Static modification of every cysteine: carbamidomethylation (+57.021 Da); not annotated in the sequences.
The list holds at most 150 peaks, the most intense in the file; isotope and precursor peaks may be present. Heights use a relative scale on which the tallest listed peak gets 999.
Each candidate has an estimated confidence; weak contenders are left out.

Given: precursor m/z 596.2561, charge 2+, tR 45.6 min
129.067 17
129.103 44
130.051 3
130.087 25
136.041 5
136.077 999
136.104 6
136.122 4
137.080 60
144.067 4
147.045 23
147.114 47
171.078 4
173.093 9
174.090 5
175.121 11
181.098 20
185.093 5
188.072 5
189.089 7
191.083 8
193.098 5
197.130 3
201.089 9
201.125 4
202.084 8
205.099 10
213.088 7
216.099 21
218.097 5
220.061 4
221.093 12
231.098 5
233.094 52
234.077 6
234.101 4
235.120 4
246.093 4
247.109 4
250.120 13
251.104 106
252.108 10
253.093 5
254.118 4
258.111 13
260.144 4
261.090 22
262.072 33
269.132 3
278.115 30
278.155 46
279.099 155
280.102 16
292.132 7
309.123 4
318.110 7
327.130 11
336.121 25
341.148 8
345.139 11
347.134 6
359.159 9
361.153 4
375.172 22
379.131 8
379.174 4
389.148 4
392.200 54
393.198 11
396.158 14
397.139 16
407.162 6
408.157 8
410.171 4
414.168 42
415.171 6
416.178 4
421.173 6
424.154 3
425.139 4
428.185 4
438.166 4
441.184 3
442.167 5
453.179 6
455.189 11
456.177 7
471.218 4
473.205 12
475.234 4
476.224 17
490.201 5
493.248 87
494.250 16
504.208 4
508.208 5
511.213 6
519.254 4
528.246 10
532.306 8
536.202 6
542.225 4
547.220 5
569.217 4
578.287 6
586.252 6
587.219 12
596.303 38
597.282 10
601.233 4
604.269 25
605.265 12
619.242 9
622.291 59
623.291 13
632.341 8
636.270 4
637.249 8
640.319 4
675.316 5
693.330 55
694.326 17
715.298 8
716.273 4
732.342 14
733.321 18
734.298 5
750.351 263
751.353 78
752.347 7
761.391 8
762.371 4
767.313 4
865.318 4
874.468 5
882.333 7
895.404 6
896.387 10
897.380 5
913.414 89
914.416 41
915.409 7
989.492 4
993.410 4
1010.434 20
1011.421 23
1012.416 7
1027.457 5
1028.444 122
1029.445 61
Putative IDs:
* YN[+0.9840]YGAETNMK, very strong, 99%
Theoretical neutral mass: 1190.4914 Da
Precursor mass error: +5.2 ppm
Share of listed intensity explained: 80%
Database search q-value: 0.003
Organism: Bombyx mori
Order not fixed by the main ion series: none
Matched peaks: 129.067: internal GA, 129.103: y1-H2O, 130.087: y1-NH3, 136.077: Imm-Y, 137.080: Imm-Y M+1, 147.114: y1, 173.093: internal AE-CO, 193.098: internal YG-CO, 201.089: internal AE, 213.088: internal ET-H2O, 216.099: internal TN, 218.097: internal NM-CO, 221.093: internal YG, 231.098: internal ET, 246.093: internal NM, 251.104: a2, 252.108: a2 M+1, 258.111: internal GAE, 260.144: y2-H2O, 261.090: b2-H2O, 262.072: b2-NH3, 278.155: y2, 279.099: b2, 280.102: b2 M+1, 292.132: internal YGA, 336.121: internal N[+0.9840]YG, 359.159: internal GAET, 375.172: y3-NH3, 392.200: y3, 407.162: internal N[+0.9840]YGA, 414.168: a3, 415.171: a3 M+1, 416.178: internal AETN, 421.173: internal YGAE, 424.154: b3-H2O, 425.139: b3-NH3, 442.167: b3, 475.234: y4-H2O, 476.224: y4-NH3, 493.248: y4, 494.250: y4 M+1, 605.265: y5-NH3, 622.291: y5, 623.291: y5 M+1, 675.316: y6-H2O, 693.330: y6, 732.342: y7-H2O, 733.321: y7-NH3, 750.351: y7, 751.353: y7 M+1, 895.404: y8-H2O, 896.387: y8-NH3, 913.414: y8, 914.416: y8 M+1, 1010.434: y9-H2O, 1011.421: y9-NH3, 1012.416: y9-NH3 M+1, 1028.444: y9, 1029.445: y9 M+1

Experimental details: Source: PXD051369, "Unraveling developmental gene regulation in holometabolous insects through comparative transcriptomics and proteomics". Sampled organism(s): Bombyx mori. Experimental condition: material: whole animal; time: egg, freshly laid (white); stage: egg. Proteins were digested with trypsin. Peptides were fragmented with HCD and the spectra were recorded on Orbitrap Exploris 480.